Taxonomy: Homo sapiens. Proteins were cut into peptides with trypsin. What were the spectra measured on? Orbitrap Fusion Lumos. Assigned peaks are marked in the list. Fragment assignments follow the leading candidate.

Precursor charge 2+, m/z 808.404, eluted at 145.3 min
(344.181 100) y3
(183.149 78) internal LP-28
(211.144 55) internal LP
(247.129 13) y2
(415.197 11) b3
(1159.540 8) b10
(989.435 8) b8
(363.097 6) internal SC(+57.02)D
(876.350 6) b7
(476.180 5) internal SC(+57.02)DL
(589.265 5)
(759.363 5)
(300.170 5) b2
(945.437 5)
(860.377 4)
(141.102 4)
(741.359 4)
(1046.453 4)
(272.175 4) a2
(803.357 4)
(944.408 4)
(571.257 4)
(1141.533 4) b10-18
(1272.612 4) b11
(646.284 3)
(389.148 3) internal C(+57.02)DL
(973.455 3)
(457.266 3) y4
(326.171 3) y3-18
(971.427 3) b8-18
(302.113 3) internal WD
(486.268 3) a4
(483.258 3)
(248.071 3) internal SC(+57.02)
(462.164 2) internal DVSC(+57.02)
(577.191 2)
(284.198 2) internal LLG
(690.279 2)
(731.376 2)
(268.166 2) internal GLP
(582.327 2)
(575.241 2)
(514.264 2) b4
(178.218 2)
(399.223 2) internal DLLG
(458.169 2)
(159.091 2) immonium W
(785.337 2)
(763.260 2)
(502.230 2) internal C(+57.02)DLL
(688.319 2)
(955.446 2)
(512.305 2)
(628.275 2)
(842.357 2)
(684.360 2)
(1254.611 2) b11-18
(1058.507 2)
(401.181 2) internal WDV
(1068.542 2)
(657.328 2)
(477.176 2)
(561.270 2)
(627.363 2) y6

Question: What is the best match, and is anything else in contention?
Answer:
#1 LWDVSC(+57.02)DLLGLPID [near certain, 99%]